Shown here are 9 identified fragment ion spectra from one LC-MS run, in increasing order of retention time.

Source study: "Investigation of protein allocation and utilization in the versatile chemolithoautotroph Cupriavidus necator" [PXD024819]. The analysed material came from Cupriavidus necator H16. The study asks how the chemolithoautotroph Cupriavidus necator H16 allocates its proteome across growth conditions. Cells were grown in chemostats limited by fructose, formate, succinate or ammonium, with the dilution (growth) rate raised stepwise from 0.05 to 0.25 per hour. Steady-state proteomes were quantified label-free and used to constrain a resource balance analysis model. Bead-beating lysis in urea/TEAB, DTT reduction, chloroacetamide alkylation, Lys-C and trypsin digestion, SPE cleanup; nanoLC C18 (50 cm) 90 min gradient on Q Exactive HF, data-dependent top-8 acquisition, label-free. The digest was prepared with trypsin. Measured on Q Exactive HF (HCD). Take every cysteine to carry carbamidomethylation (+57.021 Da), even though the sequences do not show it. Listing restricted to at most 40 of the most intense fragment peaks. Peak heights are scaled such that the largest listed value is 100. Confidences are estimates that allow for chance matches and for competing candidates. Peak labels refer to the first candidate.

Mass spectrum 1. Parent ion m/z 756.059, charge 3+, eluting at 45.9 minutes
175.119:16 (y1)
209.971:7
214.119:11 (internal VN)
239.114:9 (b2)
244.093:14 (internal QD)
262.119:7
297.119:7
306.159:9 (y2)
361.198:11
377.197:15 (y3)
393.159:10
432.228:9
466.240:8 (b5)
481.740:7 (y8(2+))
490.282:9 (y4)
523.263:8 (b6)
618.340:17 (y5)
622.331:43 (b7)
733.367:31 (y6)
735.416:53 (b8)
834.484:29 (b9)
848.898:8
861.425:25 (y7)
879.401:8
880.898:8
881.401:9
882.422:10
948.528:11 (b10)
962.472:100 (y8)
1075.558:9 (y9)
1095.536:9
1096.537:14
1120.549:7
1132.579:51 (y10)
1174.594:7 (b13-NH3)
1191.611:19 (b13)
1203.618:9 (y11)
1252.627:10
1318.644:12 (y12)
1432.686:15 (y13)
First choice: THGGIGVLVNN(deam)AGITQDQLAMR, secure, 98%
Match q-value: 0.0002 | Neutral mass: 2265.155 Da

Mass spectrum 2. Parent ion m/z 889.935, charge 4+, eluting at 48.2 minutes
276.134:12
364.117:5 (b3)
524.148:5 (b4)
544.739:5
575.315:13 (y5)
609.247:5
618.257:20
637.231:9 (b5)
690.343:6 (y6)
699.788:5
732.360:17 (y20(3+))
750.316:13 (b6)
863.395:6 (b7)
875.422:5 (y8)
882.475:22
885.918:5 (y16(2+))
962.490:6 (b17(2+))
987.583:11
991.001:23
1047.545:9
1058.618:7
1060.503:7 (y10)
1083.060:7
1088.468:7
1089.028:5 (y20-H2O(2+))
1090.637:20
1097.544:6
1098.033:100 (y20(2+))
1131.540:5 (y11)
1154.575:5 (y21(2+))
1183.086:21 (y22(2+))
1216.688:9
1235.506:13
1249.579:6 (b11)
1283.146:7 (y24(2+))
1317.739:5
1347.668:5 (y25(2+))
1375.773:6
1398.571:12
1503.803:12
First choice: SEM(ox)CLILESLGIPVEVHHHEVAGQGQN(deam)EIGTR, secure, 98%
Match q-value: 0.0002 | Neutral mass: 3555.711 Da

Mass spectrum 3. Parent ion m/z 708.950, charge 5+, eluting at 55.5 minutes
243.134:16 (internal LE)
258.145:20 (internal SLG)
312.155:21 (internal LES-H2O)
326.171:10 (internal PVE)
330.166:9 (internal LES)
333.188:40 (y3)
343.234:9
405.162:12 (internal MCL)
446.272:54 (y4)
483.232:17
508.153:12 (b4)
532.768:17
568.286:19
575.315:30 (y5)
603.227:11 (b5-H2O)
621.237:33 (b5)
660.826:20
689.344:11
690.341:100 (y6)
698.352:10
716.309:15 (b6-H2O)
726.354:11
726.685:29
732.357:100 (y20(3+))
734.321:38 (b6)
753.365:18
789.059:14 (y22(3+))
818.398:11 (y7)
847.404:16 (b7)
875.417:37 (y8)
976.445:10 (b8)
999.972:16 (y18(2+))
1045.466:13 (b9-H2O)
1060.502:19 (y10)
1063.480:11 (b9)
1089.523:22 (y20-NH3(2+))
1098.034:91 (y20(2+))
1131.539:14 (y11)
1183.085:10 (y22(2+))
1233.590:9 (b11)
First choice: SEMCLILESLGIPVEVHHHEVAGQGQN(deam)EIGTR, secure, 99%
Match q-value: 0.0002 | Neutral mass: 3539.714 Da

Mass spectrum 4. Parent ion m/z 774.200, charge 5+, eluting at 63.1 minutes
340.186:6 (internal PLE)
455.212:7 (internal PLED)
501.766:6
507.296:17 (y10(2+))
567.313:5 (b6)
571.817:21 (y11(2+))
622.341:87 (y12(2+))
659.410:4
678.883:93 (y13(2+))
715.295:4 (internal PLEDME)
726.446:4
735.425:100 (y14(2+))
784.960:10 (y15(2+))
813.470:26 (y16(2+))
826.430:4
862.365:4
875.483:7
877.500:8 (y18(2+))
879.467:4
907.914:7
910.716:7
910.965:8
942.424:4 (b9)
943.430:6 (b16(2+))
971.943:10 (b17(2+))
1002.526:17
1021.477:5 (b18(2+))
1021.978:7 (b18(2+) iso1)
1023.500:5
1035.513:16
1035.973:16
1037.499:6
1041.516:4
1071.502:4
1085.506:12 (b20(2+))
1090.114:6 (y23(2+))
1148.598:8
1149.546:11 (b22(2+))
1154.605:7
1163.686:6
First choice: AGVPLEDMEFWQFHPTGVAGAGVLITEGVRGEGGILR at M+1, probable, 90%
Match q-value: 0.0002 | Neutral mass: 3865.964 Da (M+1 peak)

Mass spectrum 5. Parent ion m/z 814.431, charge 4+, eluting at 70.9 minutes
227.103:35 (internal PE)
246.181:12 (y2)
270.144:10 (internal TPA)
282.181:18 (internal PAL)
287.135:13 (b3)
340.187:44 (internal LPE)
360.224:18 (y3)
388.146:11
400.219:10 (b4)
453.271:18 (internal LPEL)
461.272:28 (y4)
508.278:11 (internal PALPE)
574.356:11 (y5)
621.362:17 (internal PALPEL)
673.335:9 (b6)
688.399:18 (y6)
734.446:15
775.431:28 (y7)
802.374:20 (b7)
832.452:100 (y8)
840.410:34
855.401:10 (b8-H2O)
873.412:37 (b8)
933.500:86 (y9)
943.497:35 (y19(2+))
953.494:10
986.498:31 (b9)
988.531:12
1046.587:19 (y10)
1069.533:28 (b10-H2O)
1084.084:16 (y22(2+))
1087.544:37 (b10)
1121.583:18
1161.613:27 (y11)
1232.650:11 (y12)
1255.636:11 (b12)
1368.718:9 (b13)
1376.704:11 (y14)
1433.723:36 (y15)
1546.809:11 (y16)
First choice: ASQLCLEALTPALPELLGGSADLTGSNLTNVK at M+1, secure, 99%
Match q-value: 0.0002 | Neutral mass: 3253.695 Da (M+1 peak)

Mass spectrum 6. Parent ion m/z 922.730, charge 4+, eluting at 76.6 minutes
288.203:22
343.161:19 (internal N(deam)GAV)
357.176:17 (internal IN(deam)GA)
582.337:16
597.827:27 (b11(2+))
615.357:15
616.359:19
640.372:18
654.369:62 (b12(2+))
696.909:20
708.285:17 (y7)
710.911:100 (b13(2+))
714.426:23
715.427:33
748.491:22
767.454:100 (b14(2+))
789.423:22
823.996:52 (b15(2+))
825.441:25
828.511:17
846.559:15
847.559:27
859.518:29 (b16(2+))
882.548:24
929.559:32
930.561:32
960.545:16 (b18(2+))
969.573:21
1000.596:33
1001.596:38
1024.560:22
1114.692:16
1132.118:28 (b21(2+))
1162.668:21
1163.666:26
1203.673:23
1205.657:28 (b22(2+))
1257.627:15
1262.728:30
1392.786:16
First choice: RLGKPEDLDGLLLLLASDQSQFIN(deam)GAVITADDGMV at M+2, probable, 90%
Neutral mass: 3686.891 Da (M+2 peak)

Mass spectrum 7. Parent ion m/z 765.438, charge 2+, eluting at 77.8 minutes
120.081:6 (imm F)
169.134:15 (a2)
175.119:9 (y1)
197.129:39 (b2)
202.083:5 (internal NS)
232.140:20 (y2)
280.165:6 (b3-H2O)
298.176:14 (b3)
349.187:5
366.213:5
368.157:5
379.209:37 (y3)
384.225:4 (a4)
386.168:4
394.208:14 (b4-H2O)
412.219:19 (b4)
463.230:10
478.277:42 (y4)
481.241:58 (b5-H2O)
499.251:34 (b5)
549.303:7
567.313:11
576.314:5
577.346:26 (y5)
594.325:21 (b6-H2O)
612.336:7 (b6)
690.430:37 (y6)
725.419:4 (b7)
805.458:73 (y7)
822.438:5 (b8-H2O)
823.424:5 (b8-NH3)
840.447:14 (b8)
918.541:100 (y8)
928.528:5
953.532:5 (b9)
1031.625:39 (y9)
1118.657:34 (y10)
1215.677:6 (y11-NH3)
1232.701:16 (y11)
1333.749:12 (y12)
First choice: (+26)-LGTNSLLDLVVFGR, probable, 90%
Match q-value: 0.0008 | Neutral mass: 1528.861 Da

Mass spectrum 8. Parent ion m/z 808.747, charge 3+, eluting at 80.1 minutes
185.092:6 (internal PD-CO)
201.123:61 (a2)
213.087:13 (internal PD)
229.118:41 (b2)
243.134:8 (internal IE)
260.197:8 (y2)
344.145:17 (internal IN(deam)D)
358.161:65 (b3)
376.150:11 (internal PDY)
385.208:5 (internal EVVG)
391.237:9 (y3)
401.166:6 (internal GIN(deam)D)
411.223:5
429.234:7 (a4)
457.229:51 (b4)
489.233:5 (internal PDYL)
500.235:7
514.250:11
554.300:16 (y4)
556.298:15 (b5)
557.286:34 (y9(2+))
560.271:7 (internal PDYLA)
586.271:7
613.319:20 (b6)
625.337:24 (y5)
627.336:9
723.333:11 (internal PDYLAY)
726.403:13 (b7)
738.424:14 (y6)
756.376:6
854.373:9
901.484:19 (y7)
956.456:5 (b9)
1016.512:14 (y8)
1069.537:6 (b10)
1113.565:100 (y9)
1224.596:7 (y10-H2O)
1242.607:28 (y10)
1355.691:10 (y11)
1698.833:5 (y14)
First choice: DIEVVGIN(deam)DLLEPDYLAYMLK, probable, 95%
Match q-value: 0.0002 | Neutral mass: 2423.219 Da

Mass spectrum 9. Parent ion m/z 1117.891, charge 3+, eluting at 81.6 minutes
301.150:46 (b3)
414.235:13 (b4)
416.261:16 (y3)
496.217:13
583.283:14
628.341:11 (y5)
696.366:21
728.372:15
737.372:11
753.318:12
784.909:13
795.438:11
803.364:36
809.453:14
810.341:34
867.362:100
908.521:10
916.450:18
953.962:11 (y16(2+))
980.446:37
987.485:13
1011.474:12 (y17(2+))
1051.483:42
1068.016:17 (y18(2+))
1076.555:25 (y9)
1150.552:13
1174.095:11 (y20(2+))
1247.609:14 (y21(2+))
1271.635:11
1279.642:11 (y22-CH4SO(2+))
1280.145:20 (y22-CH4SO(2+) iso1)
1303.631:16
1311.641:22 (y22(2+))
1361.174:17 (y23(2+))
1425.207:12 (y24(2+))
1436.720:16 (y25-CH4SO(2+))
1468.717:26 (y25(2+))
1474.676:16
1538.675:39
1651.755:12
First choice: SVNLSQVQM(ox)LVLDEADRMLDMGFLPDLQR at M+2, probable, 90%
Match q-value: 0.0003 | Neutral mass: 3350.651 Da (M+2 peak)